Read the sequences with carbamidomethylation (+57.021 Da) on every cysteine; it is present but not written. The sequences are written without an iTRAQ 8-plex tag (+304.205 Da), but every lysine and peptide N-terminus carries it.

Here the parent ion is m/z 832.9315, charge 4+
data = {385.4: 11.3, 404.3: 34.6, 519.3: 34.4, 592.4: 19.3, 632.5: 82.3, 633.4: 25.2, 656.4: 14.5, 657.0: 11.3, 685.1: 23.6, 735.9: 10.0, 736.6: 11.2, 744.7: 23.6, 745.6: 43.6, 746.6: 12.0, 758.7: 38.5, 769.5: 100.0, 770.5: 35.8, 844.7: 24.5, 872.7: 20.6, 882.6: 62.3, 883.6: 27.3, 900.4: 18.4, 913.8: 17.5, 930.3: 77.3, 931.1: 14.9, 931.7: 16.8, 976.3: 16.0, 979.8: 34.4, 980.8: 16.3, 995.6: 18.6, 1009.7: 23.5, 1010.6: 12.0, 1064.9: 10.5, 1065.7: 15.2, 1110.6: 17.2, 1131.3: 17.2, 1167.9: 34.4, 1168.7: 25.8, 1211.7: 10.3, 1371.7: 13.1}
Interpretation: TLLIVSHDQGFLDDVCTDIIHLDTQR
Est. probability: 99%
Error: -3.2 ppm; Intensity explained: 83%; Bonds covered: 18 of 25; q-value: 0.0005; Measured neutral mass: 3327.697 Da
Fragment assignments: 385.4 (y6++), 404.3 (y3+), 519.3 (y4+), 592.4 (b8++), 632.5 (b3+ or y5+), 656.4 (b9++), 685.1 (b10++), 735.9 (y12++), 745.6 (b4+), 746.6 (b4+ isotope), 758.7 (b11++), 769.5 (y6+), 770.5 (y6+ isotope), 844.7 (b5+), 872.7 (b13++), 882.6 (y7+), 883.6 (y7+ isotope), 913.8 (b6-H2O+), 930.3 (b14++), 931.7 (b6+), 976.3 (b23+++), 979.8 (b15++), 995.6 (y8+), 1009.7 (y17++), 1110.6 (y9+), 1131.3 (y19++), 1167.9 (b18++), 1211.7 (y10+), 1371.7 (y11+)

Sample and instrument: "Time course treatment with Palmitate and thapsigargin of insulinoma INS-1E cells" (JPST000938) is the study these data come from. Organism: Rattus rattus. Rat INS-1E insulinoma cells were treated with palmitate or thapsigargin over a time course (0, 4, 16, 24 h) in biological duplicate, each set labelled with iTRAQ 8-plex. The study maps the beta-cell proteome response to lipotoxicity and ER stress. Conditions of this sample: material: INS-1E insulinoma cells; strain: INS-1E. The proteins had been digested by trypsin. MS2 spectra: CID, acquired on LTQ Orbitrap Velos. The fragment scans are low resolution (about ±0.5 m/z).